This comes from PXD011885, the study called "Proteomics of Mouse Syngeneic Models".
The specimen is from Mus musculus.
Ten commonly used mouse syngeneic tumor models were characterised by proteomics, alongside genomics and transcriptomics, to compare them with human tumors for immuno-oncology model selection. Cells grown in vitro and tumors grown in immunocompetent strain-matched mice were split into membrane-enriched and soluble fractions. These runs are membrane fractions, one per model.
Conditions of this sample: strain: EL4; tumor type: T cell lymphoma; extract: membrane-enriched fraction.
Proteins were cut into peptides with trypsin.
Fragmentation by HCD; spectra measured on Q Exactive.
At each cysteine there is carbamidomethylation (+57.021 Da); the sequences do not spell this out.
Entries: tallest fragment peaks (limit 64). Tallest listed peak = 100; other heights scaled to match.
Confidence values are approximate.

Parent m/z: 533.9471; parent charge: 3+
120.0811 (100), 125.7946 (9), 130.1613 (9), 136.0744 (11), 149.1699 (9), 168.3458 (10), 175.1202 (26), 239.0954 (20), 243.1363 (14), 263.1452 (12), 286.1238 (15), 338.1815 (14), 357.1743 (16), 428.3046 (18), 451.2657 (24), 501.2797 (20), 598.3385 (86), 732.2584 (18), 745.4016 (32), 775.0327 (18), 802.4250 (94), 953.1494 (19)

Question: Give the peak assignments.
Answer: 175.1202 (y1 +R), 338.1815 (y2 +Y), 451.2657 (y3 +I), 598.3385 (y4 +F), 745.4016 (y5 +F), 802.4250 (y6 +G), 243.1363 (b2 +IE), 357.1743 (b3 +N), 120.0811 (F immonium), 136.0744 (Y immonium)

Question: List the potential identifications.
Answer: IENVDNLGFFIYR
Probability: 99%
Other possibilities: -

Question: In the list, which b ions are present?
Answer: b2 and b3.